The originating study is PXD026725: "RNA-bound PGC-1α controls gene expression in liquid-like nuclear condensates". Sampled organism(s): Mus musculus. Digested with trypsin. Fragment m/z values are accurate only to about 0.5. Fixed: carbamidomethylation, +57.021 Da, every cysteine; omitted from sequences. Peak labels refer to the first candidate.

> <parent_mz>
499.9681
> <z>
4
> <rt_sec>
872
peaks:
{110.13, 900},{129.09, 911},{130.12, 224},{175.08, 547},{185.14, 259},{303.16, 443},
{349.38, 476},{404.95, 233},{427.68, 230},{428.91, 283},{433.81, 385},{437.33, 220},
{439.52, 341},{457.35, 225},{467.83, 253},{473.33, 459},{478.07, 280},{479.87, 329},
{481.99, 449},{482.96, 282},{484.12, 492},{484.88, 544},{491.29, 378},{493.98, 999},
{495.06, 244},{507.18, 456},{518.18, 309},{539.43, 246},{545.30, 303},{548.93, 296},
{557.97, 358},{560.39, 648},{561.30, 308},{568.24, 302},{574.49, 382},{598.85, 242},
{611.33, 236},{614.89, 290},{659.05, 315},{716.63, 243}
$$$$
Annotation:
| m/z | ion |
|---|---|
| 175.08 | y1 +R |
| 303.16 | y2 +K |
| 473.33 | y4 +GL |
| 560.39 | y5 +S |
| 349.38 | y6++ +H |
| 493.98 | y9++ +SSD |
| 557.97 | y10++ +K |
| 659.05 | y12++ +SD |
| 716.63 | y13++ +D |
| 478.07 | y13+++ |
| 507.18 | y14+++ +S |
| 545.30 | y15+++ +D |
| 574.49 | y16+++ +S |
| 110.13 | H immonium |
| 561.30 | y5 M+1 |
Putative peptide: M[+15.9949]ESDSDSDKSSDHSGLKR (prob. 0.99)
Modified residues: oxidation on M1
Calculated mass: 1995.8440 Da
Mass error: -0.3 ppm
Matched intensity: 46%
Bonds covered: 12 of 17
Organism: Mus musculus
Neutral mass: 1995.843 Da